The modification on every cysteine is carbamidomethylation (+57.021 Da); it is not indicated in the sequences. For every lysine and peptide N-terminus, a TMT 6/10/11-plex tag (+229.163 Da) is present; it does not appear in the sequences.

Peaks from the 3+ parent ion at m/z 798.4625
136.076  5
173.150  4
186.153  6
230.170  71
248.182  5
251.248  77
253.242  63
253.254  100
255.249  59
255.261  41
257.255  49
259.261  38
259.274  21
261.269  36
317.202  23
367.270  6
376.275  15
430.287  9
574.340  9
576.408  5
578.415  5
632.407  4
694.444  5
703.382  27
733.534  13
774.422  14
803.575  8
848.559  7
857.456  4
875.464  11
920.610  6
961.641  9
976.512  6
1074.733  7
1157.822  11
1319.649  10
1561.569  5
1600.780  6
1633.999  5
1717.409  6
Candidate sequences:
1) SIGSEATTVEDIIDKK	firm, 99%
Mods: only the fixed ones
Formula: C96[13C]12H184N21[15N]3O35
Calculated monoisotopic mass: 2392.3670 Da
Bond coverage: 12 of 15
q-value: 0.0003
Species: Mytilus galloprovincialis
Measured neutral mass: 2392.366 Da
Fragment ions:
ion	m/z
y1	376.275
y2	733.534
y2++	367.270
y3	848.559
y4	961.641
y5	1074.733
b1	317.202
b2	430.287
b4	574.340
b5	703.382
b6	774.422
b7	875.464
b8	976.512
b11	1319.649
b7-H2O	857.456
tag ion	230.170

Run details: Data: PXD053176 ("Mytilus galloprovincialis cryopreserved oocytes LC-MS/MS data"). The sample analysed here came from Mytilus galloprovincialis. Conditions of this sample: material: oocytes; multiplexed conditions: seawater control, DMSO 1.5 M, ethylene glycol 1.5 M, each cryoprotectant with flash freezing or monitored slow freezing; fraction: 4. The protease here was trypsin. Instrument of acquisition: LTQ Orbitrap Elite.